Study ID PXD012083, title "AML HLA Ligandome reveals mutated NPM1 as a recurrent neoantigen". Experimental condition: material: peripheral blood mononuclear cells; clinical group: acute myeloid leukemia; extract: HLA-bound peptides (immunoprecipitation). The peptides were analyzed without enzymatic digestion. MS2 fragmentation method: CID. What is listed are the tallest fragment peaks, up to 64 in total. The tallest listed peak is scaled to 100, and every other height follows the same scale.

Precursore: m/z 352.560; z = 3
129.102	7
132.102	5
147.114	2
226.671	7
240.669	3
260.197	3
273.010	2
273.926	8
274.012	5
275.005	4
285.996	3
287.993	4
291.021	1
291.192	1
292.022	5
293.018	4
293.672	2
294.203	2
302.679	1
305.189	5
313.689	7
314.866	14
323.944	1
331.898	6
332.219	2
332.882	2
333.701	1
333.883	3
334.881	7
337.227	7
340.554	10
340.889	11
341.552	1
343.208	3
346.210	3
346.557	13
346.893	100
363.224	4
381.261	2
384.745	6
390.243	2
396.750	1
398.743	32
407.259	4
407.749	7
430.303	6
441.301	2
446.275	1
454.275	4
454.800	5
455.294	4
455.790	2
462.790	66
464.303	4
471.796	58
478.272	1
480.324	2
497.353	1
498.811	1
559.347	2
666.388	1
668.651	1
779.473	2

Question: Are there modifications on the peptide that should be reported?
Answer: Nope.

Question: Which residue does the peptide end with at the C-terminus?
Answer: That is leucine or isoleucine (L/I).

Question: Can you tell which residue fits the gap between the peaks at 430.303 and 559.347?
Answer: The difference is 129.044, which corresponds to glutamate (E), residue mass 129.043.

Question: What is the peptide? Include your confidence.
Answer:
1) RRIAEVAKL, probability 0.99

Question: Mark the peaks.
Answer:
- y1, 132.102
- y2, 260.197
- b5++, 313.689
- precursor-H2O+++, 346.557
- b6++, 363.224
- b7++, 398.743
- y4, 430.303
- b8-NH3++, 454.275
- b8++, 462.790
- y5, 559.347

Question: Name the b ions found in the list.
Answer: b5, b6, b7 and b8.

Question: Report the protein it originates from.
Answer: Bifunctional 3'-phosphoadenosine 5'-phosphosulfate synthase 1 (PAPSS1, O43252), residues 111 to 119 (not unique: other genes encoding it, 1).

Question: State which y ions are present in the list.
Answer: y1, y2, y4 and y5.

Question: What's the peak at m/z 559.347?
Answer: m/z 559.347, ion y5, the last 5 residues (EVAKL), charge 1+.